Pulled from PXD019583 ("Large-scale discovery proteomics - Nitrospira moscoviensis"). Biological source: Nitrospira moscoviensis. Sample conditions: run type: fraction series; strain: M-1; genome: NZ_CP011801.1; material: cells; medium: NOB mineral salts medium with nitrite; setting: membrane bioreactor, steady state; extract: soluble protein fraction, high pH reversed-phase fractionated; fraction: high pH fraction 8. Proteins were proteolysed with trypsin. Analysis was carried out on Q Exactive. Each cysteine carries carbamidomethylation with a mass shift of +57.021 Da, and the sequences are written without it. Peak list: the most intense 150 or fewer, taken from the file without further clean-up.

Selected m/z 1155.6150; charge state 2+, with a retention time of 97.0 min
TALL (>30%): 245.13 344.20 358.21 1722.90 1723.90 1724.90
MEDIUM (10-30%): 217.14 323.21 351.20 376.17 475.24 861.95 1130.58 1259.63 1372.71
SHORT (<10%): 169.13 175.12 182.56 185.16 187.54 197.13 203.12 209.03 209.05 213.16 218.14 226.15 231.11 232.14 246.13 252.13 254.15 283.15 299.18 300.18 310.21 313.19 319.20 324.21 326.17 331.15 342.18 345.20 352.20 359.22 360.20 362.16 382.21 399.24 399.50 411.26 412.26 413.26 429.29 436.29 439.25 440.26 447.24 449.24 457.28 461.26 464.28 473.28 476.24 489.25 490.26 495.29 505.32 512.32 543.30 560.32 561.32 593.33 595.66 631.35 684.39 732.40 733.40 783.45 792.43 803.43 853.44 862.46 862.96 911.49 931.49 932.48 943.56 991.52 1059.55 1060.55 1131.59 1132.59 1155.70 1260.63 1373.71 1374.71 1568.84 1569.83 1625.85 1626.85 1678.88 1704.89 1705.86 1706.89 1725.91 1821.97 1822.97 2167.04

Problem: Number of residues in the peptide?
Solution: 22 amino acid residues.

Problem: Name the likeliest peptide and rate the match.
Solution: LMIMVPGPVIEAQQATASLQGR (very high, 99%)

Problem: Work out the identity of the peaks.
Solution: 175.12 (y1) | 232.14 (y2) | 473.28 (y4) | 560.32 (y5) | 631.35 (y6) | 732.40 (y7) | 803.43 (y8) | 931.49 (y9) | 1059.55 (y10) | 1130.58 (y11) | 1259.63 (y12) | 1372.71 (y13) | 1568.84 (y15) | 1625.85 (y16) | 1722.90 (y17) | 861.95 (y17^2) | 1821.97 (y18) | 911.49 (y18^2) | 245.13 (b2) | 358.21 (b3) | 489.25 (b4) | 1704.89 (y17-H2O) | 1705.86 (y17-NH3) | 853.44 (y17-NH3^2) | 217.14 (a2) | 461.26 (a4) | 169.13 (VP-CO internal) | 185.16 (VI-CO internal) | 197.13 (VP internal) | 203.12 (MV-CO internal) | 213.16 (VI internal) | 231.11 (MV internal) | 252.13 (PGP internal) | 254.15 (VPG internal) | 310.21 (PVI internal) | 344.20 (IMV internal) | 351.20 (VPGP internal) | 376.17 (MIM internal) | 439.25 (PVIE internal) | 464.28 (PGPVI internal) | 475.24 (MIMV internal) | 593.33 (PGPVIE internal) | 218.14 (a2+i) | 246.13 (b2+i) | 345.20 (IMV internal+i) | 352.20 (VPGP internal+i) | 359.22 (b3+i) | 440.26 (PVIE internal+i) | 476.24 (MIMV internal+i) | 490.26 (b4+i) | 561.32 (y5+i) | 733.40 (y7+i) | 862.46 (y17^2+i) | 1060.55 (y10+i) | 1131.59 (y11+i) | 1260.63 (y12+i) | 1373.71 (y13+i) | 1374.71 (y13+2i) | 1569.83 (y15+i) | 1626.85 (y16+i) | 1723.90 (y17+i) | 1724.90 (y17+2i) | 1725.91 (y17+3i) | 1822.97 (y18+i)

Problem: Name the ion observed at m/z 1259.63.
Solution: m/z: 1259.63 | Ion: y12 | Description: the last 12 residues (EAQQATASLQGR), charge 1+

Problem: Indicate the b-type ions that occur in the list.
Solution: b2, b3 and b4.

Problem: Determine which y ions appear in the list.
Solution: y1, y2, y4, y5, y6, y7, y8, y9, y10, y11, y12, y13, y15, y16, y17 and y18.

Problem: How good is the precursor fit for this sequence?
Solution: Calculation gives m/z 1155.6191, hence an error of -3.5 ppm.